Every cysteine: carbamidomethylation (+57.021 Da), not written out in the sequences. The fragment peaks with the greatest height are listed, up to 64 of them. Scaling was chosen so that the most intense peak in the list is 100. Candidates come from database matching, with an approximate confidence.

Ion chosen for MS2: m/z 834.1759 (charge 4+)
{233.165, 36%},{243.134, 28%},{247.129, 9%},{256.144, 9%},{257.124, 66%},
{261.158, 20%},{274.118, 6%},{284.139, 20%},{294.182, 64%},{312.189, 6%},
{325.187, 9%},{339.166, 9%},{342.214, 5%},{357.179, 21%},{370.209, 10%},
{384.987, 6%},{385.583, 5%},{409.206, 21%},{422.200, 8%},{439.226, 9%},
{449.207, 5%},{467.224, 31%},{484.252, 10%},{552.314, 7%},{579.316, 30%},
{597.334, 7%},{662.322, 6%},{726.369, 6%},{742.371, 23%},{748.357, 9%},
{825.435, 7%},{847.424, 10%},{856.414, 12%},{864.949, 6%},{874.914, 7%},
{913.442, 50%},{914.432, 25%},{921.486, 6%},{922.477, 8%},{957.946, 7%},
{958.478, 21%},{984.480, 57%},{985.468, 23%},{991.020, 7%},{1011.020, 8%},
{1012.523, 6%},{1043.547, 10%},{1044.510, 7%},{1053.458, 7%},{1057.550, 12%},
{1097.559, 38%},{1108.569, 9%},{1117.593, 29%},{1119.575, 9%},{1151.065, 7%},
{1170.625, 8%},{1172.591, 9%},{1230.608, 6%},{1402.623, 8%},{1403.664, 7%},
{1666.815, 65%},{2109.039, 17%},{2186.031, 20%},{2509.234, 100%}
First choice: AGQLNIEVPLIVSNHPEFQQLAGNYGIDFK with a sodium ion in place of a proton (+21.982 Da); the site is not settled
Confidence in the match: 90%
Protein: ACT domain-containing protein (BJF96_g9901, A0A2J8DA83)
Protein positions: 109-138
Organism: Verticillium dahliae
Annotation:
- int. IE, 243.134
- b3, 257.124
- y2, 294.182
- int. NIE-H2O, 339.166
- a4, 342.214
- int. NIE, 357.179
- b4, 370.209
- y3, 409.206
- b5-NH3, 467.224
- b5, 484.252
- y5, 579.316
- b6, 597.334
- b7, 726.369
- y6, 742.371
- b8, 825.435
- y7, 856.414
- y15^2+, 874.914
- y8, 913.442
- y9, 984.480
- b18^2+, 991.020
- y10, 1097.559
- b19, 2109.039
- y19, 2186.031
- y22, 2509.234

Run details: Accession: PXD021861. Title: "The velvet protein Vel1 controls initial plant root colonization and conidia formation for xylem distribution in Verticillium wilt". Origin (species): Verticillium dahliae JR2. Experimental condition: strain: JR2; material: mycelium; medium: potato dextrose medium; time: 72 h growth; extract: GFP-Trap affinity pull-down. Peptides were produced with trypsin as the protease. The instrument in this experiment was Q Exactive HF. Fragment m/z values are singly charged equivalents where a charge could be assigned, and as recorded otherwise.